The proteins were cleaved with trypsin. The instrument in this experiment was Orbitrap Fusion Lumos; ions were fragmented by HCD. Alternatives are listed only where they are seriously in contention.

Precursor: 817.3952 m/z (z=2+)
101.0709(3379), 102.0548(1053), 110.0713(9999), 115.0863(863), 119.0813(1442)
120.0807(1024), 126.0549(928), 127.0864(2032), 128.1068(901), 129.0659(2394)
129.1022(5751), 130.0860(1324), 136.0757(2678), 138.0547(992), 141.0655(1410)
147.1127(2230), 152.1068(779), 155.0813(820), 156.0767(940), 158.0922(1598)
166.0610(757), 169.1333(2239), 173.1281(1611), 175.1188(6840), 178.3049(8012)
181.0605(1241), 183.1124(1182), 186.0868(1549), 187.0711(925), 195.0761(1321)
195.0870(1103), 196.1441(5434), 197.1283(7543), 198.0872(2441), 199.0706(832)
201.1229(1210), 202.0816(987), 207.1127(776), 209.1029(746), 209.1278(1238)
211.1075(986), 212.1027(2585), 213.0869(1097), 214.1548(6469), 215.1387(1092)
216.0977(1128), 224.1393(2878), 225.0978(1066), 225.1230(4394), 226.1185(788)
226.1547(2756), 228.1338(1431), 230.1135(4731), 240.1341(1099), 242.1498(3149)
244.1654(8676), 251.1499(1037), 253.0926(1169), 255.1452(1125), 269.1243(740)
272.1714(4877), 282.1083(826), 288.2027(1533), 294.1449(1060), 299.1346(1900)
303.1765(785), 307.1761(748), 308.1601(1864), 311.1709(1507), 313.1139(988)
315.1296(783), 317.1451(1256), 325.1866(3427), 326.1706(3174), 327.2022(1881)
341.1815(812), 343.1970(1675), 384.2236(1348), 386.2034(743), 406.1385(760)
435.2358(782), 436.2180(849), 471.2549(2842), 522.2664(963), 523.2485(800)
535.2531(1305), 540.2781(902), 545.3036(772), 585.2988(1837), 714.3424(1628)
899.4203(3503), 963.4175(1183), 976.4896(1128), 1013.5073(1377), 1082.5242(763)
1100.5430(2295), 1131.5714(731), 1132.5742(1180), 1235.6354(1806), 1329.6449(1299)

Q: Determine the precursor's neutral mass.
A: 1632.776 Da [(m/z − 1.00728) × 2].

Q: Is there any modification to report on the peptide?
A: Yes, this peptide has oxidation on M13.

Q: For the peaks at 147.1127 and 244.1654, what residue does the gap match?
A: Spacing 97.0527 -> proline (P), residue mass 97.0528.

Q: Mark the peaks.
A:
y1 +K: 147.11
y2 +P: 244.17
y5 +SGM[Oxidation]: 535.25
y9: 963.42
b2 +QL: 242.15
b3 +T: 343.20
b4 +Q: 471.25
y1-H2O: 129.10
y1-NH3: 130.09
y2-H2O: 226.15
y3-CH4SO: 327.20
y4-CH4SO: 384.22
y6-CH4SO: 585.30
y7-CH4SO: 714.34
y9-CH4SO: 899.42
b2-H2O: 224.14
b2-NH3: 225.12
b3-H2O: 325.19
b3-NH3: 326.17
b5-H2O: 540.28
a1: 101.07
a2: 214.15
int TQS-H2O: 299.13
int GQE: 315.13
int TQS: 317.15
int QSLG: 386.20
int NSGM[Oxidation]: 406.14
immonium E: 102.05

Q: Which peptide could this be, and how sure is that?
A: QLTQSLGQENSGM[Oxidation]PK 99%

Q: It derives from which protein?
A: Dihydropteridine reductase (O3P69_005204, A0AAW0UAF1), residues 183 to 197.

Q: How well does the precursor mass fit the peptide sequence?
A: Calculated m/z: 817.3961; error: -1.2 ppm.

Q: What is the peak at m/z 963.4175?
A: The ion y9 gives the peak at m/z 963.4175; it corresponds to the last 9 residues (GQENSGMPK), charge 1+.